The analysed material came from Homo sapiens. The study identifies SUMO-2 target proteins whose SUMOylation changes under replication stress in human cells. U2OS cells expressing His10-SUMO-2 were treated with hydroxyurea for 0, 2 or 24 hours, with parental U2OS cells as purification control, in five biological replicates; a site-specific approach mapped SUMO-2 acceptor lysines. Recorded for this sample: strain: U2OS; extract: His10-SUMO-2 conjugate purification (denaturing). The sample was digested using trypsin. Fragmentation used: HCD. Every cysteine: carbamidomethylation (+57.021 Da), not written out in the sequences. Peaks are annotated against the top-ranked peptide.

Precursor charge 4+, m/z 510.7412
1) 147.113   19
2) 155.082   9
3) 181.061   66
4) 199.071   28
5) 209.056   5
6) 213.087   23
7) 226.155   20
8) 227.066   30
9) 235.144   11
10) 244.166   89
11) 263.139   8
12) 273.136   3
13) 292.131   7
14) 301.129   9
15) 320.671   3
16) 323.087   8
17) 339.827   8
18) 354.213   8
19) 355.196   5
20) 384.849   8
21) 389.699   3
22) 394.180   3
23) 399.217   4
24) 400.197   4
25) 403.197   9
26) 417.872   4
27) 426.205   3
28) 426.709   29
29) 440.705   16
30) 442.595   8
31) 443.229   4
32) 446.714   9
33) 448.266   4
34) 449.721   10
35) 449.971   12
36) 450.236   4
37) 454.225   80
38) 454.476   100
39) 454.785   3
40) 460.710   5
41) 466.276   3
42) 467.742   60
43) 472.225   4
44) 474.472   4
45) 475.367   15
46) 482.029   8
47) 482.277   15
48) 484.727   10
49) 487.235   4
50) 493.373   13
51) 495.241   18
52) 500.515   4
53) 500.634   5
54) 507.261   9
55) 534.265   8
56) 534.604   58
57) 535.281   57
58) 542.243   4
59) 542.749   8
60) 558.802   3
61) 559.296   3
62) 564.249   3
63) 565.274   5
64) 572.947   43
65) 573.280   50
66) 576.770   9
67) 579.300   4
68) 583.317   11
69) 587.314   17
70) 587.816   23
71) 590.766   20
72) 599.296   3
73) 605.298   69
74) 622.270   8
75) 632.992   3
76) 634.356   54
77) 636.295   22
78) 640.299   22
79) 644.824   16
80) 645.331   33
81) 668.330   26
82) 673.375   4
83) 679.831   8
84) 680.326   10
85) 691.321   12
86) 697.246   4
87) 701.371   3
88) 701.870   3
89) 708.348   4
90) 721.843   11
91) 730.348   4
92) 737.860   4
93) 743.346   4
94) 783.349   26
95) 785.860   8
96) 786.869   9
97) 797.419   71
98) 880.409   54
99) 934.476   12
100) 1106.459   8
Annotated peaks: 147.113 is y1, 244.166 is y2, 634.356 is y5, 797.419 is y6, 399.217 is y6^2, 934.476 is y7, 467.742 is y7^2, 679.831 is y10^2, 534.604 is y12^3, 572.947 is y13^3, 605.298 is y14^3, 454.225 is y14^4, 227.066 is b2, 1106.459 is b9, 622.270 is b10^2, 226.155 is y2-18, 354.213 is y3-18, 355.196 is y3-17, 209.056 is b2-18, 199.071 is a2, 400.197 is internal HYV, 426.205 is internal YVY, 743.346 is internal PDSRTW, 454.476 is y14^4 iso1, 573.280 is y13^3 iso1, 680.326 is y10^2 iso1
Top candidate: (-17.03)-QDPDSRTWHHYVYQPK [99%]
Error: +3.5 ppm
Share of listed intensity explained: 50%
Taxon: Homo sapiens